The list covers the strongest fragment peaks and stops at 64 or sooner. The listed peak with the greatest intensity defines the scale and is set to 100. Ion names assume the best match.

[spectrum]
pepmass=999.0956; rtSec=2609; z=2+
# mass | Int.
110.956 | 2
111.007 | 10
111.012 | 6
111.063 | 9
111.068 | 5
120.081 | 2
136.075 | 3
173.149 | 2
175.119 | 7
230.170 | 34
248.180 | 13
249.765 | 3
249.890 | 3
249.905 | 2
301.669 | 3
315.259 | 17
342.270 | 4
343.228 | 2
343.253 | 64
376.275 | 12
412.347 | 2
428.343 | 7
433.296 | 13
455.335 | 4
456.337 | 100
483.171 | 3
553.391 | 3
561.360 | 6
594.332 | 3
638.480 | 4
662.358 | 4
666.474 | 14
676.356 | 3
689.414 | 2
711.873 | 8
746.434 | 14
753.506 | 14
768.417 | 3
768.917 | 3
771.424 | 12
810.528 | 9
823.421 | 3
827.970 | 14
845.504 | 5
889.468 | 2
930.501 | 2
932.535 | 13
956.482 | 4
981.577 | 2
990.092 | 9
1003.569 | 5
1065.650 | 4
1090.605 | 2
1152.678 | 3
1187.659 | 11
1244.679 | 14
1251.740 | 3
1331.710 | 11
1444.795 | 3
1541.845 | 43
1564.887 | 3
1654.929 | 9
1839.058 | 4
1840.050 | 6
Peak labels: {"376.275": "y1 +K[TMT6plex]", "433.296": "y2 +G", "561.360": "y3 +Q", "689.414": "y4 +Q", "746.434": "y5 +G", "845.504": "y6 +V", "932.535": "y7 +S", "1003.569": "y8 +A", "1090.605": "y9 +S", "1187.659": "y10 +P", "594.332": "y10(2+)", "1244.679": "y11 +G", "1331.710": "y12 +S", "1444.795": "y13 +L", "1541.845": "y14 +P", "771.424": "y14(2+)", "1654.929": "y15 +L", "827.970": "y15(2+)", "343.253": "b1 +[TMT6plex]-I", "456.337": "b2 +L", "553.391": "b3 +P", "666.474": "b4 +L", "753.506": "b5 +S", "810.528": "b6 +G", "1065.650": "b9 +PSA", "1152.678": "b10 +S", "1251.740": "b11 +V", "1564.887": "b14 +GQQ", "315.259": "a1", "428.343": "a2", "638.480": "a4", "990.092": "precursor-H2O(2+)", "230.170": "tag ion"}
Ranked matches:
1. [TMT6plex]-ILPLSGPSASVGQQGK[TMT6plex] (prob. 0.99)
Monoisotopic mass: 1996.1723 Da | Mass error: +2.2 ppm | Explained intensity: 78% | Bond coverage: 15 of 15 | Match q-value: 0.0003 | Neutral mass: 1996.177 Da | Cleavage: one end was not made by the enzyme

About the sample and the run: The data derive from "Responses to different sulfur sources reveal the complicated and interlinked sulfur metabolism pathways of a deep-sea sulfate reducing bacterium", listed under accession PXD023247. The sample derives from Oceanidesulfovibrio marinus. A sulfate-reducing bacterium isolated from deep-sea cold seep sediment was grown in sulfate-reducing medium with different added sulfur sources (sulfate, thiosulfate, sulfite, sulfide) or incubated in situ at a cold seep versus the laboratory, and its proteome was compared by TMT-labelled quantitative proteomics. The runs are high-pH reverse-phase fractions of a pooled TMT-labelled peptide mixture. Sample details: run type: fraction series; strain: CS1; material: cells. Digestion protease: trypsin. The peptide ions were fragmented by HCD; the mass spectrometer was Q Exactive Plus.